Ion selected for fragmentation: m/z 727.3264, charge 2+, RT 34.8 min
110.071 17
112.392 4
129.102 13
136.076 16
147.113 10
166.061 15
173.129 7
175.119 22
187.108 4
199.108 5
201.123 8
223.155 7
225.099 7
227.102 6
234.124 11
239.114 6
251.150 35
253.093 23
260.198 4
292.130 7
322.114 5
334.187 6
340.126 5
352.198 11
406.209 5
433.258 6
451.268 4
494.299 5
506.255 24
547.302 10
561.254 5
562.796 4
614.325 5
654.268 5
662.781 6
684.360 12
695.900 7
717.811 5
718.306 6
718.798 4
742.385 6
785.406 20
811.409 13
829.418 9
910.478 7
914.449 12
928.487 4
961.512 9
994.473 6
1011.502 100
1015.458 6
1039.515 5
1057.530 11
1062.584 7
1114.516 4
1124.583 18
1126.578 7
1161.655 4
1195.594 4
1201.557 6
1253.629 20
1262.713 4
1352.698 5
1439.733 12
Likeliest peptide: DHSVMESLNYMK 90%
Formula: C61H96N16O21S2
Theoretical neutral mass: 1452.6377 Da
Precursor mass error: +0.4 ppm
Explained intensity: 17%
Bonds covered: 4 of 11
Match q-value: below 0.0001
Interpreted peaks: b_2 = 253.093, immonium H = 110.071, immonium Y = 136.076, y_1-H2O = 129.102, y_1 = 147.113, a_2 = 225.099, y_8 = 1015.458, y_10 = 1201.557, b_3-H2O = 322.114, b_11^2 = 654.268, b_3 = 340.126, y_9 = 1114.516
Looks chimeric with: LHTVYQSVELPETHQMLR, 3+, precursor 727.71. Ions: y_1 = 175.119, b_2 = 251.150, b_3 = 352.198, b_4 = 451.268, y_4 = 547.302, b_5 = 614.325, y_5 = 684.360, b_6 = 742.385, y_6 = 785.406, b_7 = 829.418, y_7 = 914.449, b_8 = 928.487, y_8 = 1011.502, b_9 = 1057.530, y_9 = 1124.583, y_10 = 1253.629, y_11 = 1352.698, y_12 = 1439.733

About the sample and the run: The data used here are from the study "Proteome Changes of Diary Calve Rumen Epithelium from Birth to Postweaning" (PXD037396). The specimen is from Bos taurus. Recorded for this sample: strain: Holstein; material: rumen epithelium. Digestion was done with trypsin. Mass spectrometer Q Exactive HF, fragmentation HCD.